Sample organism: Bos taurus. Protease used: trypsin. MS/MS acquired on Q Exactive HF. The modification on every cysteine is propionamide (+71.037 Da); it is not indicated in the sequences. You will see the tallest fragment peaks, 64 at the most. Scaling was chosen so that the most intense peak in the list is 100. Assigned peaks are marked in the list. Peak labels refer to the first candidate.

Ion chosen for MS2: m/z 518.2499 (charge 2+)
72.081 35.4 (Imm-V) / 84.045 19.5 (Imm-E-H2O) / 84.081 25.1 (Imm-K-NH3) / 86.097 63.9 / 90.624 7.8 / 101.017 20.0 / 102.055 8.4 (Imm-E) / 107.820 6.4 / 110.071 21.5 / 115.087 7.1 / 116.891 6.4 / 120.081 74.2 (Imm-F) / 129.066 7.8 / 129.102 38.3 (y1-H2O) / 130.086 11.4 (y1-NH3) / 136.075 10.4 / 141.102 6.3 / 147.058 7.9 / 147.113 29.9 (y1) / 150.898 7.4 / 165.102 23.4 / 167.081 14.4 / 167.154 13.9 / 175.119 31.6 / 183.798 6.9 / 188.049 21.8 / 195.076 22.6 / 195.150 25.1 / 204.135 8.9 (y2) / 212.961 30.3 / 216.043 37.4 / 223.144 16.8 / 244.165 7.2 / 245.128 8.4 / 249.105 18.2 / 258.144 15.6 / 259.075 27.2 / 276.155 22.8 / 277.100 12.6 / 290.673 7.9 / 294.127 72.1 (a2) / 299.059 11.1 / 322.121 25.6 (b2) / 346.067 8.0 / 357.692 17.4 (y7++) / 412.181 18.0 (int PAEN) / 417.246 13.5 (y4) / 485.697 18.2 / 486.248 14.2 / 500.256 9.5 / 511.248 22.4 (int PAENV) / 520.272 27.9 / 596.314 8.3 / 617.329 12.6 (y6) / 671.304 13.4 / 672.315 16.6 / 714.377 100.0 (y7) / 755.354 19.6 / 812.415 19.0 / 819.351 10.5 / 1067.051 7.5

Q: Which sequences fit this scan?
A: FCPAENVGK
How sure: almost certain, 98%

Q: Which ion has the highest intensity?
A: The ion y7 accounts for m/z 714.377: the last 7 residues (PAENVGK), charge 1+.